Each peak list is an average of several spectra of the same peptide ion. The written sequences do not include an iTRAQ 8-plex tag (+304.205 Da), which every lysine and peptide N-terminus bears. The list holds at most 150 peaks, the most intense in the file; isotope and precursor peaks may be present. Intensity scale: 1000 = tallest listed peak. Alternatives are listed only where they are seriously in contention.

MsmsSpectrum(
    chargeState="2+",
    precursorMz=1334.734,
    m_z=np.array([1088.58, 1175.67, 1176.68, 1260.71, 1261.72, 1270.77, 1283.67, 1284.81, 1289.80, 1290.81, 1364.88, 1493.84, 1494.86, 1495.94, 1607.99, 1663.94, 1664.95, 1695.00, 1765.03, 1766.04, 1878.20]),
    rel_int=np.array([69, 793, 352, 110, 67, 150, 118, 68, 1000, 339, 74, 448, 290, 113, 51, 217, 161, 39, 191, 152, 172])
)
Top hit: DAHYLTGLLPPVILSQDVQER [probable]
Theoretical neutral mass: 2667.4539 Da
Explained intensity: 66%
Backbone bonds with an ion: 6 of 20
Protein: NADP-dependent malic enzyme 2 (NADP-ME2, Q9LYG3)
Location: 70-90
Organism: Arabidopsis thaliana
Peaks accounted for:
b8: 1175.67
b8 isotope: 1176.68
a9: 1260.71
b9-H2O: 1270.77
y11: 1283.67
y11 isotope: 1284.81
y13: 1493.84
y13 isotope: 1494.86
y15: 1663.94
y15 isotope: 1664.95
b13: 1695.00
y16: 1765.03
y16 isotope: 1766.04
y17: 1878.20

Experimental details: This sample is of Arabidopsis thaliana origin. MS2 fragmentation method: CID. Fragment masses are of low resolution, good to about 0.5 m/z.